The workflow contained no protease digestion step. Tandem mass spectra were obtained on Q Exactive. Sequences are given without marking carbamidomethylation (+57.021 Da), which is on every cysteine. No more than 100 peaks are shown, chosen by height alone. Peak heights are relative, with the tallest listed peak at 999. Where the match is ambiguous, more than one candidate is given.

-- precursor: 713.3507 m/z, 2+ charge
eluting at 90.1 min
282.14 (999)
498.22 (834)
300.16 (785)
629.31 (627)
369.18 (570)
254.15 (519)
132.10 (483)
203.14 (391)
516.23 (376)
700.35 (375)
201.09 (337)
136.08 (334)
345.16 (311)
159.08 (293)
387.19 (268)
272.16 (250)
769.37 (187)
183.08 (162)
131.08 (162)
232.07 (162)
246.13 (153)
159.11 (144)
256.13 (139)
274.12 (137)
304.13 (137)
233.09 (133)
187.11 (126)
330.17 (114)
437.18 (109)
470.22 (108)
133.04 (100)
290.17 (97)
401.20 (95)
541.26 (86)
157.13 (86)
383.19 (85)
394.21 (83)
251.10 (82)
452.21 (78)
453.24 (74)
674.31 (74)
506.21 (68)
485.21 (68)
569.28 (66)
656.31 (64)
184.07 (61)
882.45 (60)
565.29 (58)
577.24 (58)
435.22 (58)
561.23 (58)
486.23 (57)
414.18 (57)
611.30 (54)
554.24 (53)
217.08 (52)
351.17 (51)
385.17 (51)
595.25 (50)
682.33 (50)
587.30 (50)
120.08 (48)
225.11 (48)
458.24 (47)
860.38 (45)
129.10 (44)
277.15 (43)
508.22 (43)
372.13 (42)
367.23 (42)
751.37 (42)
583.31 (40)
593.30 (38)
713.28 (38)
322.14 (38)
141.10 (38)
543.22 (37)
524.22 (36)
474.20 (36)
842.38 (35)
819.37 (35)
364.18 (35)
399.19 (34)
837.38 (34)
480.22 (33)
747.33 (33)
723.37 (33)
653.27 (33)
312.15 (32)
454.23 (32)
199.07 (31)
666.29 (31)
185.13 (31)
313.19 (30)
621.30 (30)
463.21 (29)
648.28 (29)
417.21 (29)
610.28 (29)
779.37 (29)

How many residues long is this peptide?
Length: 13 residues.

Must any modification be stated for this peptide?
Yes, report acetylation on the N-terminus.

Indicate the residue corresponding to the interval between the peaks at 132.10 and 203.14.
Between the peaks lies a gap of 71.04, matching alanine (A), for which the residue mass is 71.04.

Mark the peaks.
132.10 = y1, 203.14 = y2, 290.17 = y3, 201.09 = b2, 300.16 = b3, 387.19 = b4, 516.23 = b5, 629.31 = b6, 700.35 = b7, 860.38 = b8, 185.13 = y2-H2O, 435.22 = y4-H2O, 779.37 = y7-H2O, 183.08 = b2-H2O, 282.14 = b3-H2O, 369.18 = b4-H2O, 498.22 = b5-H2O, 611.30 = b6-H2O, 682.33 = b7-H2O, 272.16 = a3, 131.08 = SA-CO internal, 159.08 = SA internal, 159.11 = SV-CO internal, 187.11 = SV internal, 199.07 = SE-H2O internal, 217.08 = SE internal, 232.07 = AC internal, 233.09 = YS-H2O internal, 251.10 = YS internal, 277.15 = IY internal, 304.13 = YSA-H2O internal, 312.15 = SEL-H2O internal, 322.14 = YSA internal, 330.17 = SEL internal, 345.16 = LAC internal, 364.18 = IYS internal, 401.20 = SELA internal, 437.18 = CIY internal, 458.24 = LACI internal, 508.22 = ACIY internal, 133.04 = C(cam) immonium, 136.08 = Y immonium

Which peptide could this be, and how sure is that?
(+42.01)-ASVSELACIYSAL (99%)

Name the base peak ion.
The annotation at m/z 282.14 is b3-H2O, which stands for the first 3 residues (ASV), charge 1+ after loss of water.

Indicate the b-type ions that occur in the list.
b2, b3, b4, b5, b6, b7 and b8.